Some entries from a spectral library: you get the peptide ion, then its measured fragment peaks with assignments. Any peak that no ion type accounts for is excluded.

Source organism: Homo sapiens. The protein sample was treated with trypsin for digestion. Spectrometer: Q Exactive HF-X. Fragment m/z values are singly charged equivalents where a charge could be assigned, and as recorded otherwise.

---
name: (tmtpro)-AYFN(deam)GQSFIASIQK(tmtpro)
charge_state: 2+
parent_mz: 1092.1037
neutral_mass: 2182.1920
data:
  - [451.321, 1.000, "y1"]
  - [376.252, 0.939, "b1"]
  - [801.412, 0.911, "b4"]
  - [539.316, 0.687, "b2"]
  - [305.214, 0.591, "intact tag"]
  - [348.257, 0.534, "a1"]
  - [579.380, 0.521, "y2"]
  - [686.385, 0.475, "b3"]
  - [850.534, 0.457, "y5"]
  - [779.497, 0.455, "y4"]
  - [692.464, 0.282, "y3"]
  - [120.081, 0.242, "imm. F"]
  - [1382.799, 0.218, "y10"]
  - [658.390, 0.213, "a3"]
  - [1333.677, 0.209, "b9"]
  - [562.352, 0.198, "y2-NH3"]
  - [1220.591, 0.194, "b8"]
  - [986.492, 0.171, "b6"]
  - [511.321, 0.168, "a2"]
  - [1055.514, 0.164, "b7-H2O"]
  - [963.618, 0.159, "y6"]
  - [1073.523, 0.155, "b7"]
  - [1404.713, 0.150, "b10"]
  - [858.433, 0.138, "b5"]
  - [1202.583, 0.133, "b8-H2O"]
  - [1192.598, 0.129, "a8"]
  - [2183.203, 0.122, "prec"]
  - [1497.823, 0.091, "y11"]
  - [1197.717, 0.088, "y8"]
  - [1473.734, 0.086, "b11-H2O"]
  - [136.076, 0.086, "imm. Y"]
  - [1491.745, 0.069, "b11"]
  - [1110.685, 0.069, "y7"]
  - [958.498, 0.062, "a6"]
  - [561.371, 0.061, "y2-H2O"]
  - [1305.680, 0.053, "a9"]
  - [348.193, 0.049, "internal SFI"]
  - [301.115, 0.046, "internal N(deam)GQ"]
Est. probability: 99%

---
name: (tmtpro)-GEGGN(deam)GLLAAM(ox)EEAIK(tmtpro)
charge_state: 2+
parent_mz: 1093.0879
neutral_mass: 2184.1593
data:
  - [720.350, 1.000, "b5"]
  - [451.320, 0.895, "y1"]
  - [1003.539, 0.394, "b8"]
  - [890.455, 0.358, "b7"]
  - [1401.830, 0.338, "y11-CH4SO"]
  - [1145.617, 0.334, "b10"]
  - [1074.577, 0.329, "b9"]
  - [635.443, 0.317, "y3"]
  - [564.405, 0.282, "y2"]
  - [305.214, 0.248, "intact tag"]
  - [491.279, 0.202, "b2"]
  - [1118.639, 0.197, "y8-CH4SO"]
  - [777.371, 0.179, "b6"]
  - [605.323, 0.176, "b4"]
  - [976.565, 0.176, "y6-CH4SO"]
  - [1047.598, 0.155, "y7-CH4SO"]
  - [764.485, 0.130, "y4"]
  - [862.460, 0.129, "a7"]
  - [893.528, 0.116, "y5"]
  - [1465.827, 0.116, "y11"]
  - [1486.733, 0.114, "b13-CH4SO"]
  - [1557.769, 0.114, "b14-CH4SO"]
  - [362.236, 0.114, "b1"]
  - [1231.724, 0.084, "y9-CH4SO"]
  - [1670.863, 0.081, "b15-CH4SO"]
  - [463.284, 0.061, "a2"]
  - [548.303, 0.057, "b3"]
  - [1182.632, 0.055, "y8"]
  - [1357.700, 0.052, "b12-CH4SO"]
  - [975.545, 0.049, "a8"]
Est. probability: 99%

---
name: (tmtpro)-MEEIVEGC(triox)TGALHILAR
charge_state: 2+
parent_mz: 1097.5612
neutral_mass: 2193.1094
data:
  - [609.384, 1.000, "y5"]
  - [850.527, 0.743, "y8"]
  - [722.468, 0.621, "y6"]
  - [694.341, 0.611, "b3"]
  - [807.425, 0.605, "b4"]
  - [359.241, 0.591, "y3"]
  - [472.325, 0.470, "y4"]
  - [906.494, 0.447, "b5"]
  - [951.575, 0.393, "y9"]
  - [175.119, 0.390, "y1"]
  - [1092.558, 0.374, "b7"]
  - [1035.538, 0.312, "b6"]
  - [246.156, 0.270, "y2"]
  - [565.299, 0.225, "b2"]
  - [436.256, 0.221, "b1"]
  - [793.505, 0.181, "y7"]
  - [779.432, 0.129, "a4"]
  - [305.214, 0.125, "intact tag"]
  - [110.072, 0.097, "imm. H"]
  - [408.260, 0.089, "a1"]
  - [251.151, 0.088, "internal LH"]
  - [666.347, 0.084, "a3"]
  - [364.235, 0.065, "internal LHI"]
  - [1159.589, 0.044, "y11"]
  - [592.357, 0.044, "y5-NH3"]
  - [878.500, 0.043, "a5"]
  - [229.130, 0.040, "y2-NH3"]
  - [379.209, 0.039, "internal GALH"]
  - [223.156, 0.038, "internal LH-CO"]
  - [537.304, 0.038, "a2"]
  - [934.554, 0.038, "y9-NH3"]
  - [1102.566, 0.038, "y10"]
  - [158.093, 0.031, "y1-NH3"]
  - [1007.541, 0.029, "a6"]
  - [833.503, 0.028, "y8-NH3"]
  - [1387.701, 0.027, "y13"]
  - [342.214, 0.024, "y3-NH3"]
Est. probability: 90%

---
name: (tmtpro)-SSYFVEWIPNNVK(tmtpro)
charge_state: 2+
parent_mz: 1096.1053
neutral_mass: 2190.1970
data:
  - [875.529, 1.000, "y5"]
  - [1017.523, 0.952, "b6"]
  - [451.321, 0.835, "y1"]
  - [789.410, 0.572, "b4"]
  - [888.481, 0.473, "b5"]
  - [642.344, 0.361, "b3"]
  - [1203.604, 0.343, "b7"]
  - [305.214, 0.307, "intact tag"]
  - [1175.608, 0.200, "a7"]
  - [550.389, 0.196, "y2"]
  - [392.247, 0.177, "b1"]
  - [479.279, 0.176, "b2"]
  - [761.415, 0.169, "a4"]
  - [326.146, 0.162, "internal PNN"]
  - [120.081, 0.150, "imm. F"]
  - [614.349, 0.144, "a3"]
  - [664.433, 0.134, "y3"]
  - [1316.689, 0.132, "b8"]
  - [858.502, 0.128, "y5-NH3"]
  - [159.092, 0.121, "imm. W"]
  - [860.485, 0.093, "a5"]
  - [212.103, 0.083, "internal PN"]
  - [989.528, 0.073, "a6"]
  - [425.215, 0.067, "internal PNNV"]
  - [778.477, 0.065, "y4"]
  - [624.333, 0.055, "b3-H2O"]
  - [989.616, 0.043, "y6 iso1"]
  - [988.615, 0.041, "y6"]
  - [461.269, 0.039, "b2-H2O"]
Est. probability: 99%